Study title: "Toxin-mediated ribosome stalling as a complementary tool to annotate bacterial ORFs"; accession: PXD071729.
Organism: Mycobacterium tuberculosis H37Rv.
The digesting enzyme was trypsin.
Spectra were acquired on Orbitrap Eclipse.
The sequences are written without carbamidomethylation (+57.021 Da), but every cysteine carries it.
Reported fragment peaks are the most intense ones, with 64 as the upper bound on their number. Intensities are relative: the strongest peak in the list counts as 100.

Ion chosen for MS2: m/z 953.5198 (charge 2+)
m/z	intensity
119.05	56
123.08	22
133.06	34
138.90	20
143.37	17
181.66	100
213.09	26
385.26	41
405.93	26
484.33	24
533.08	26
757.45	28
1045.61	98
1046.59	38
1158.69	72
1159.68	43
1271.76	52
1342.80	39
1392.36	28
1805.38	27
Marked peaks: 385.26 y3, 484.33 y4, 1045.61 y9, 1158.69 y10, 1271.76 y11, 1342.80 y12
First choice: YDVDAAILFSDIVVPLR (confidence 90%)
Elemental formula: C89H140N20O26
Theoretical neutral mass: 1905.0248 Da
Precursor error: +0.1 ppm
Matched intensity: 40%
Backbone bonds with an ion: 6 of 16
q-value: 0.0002
Precursor neutral mass: 1905.025 Da
Order not shown by the fragments: Y1-A5, F9-V13, P15-R17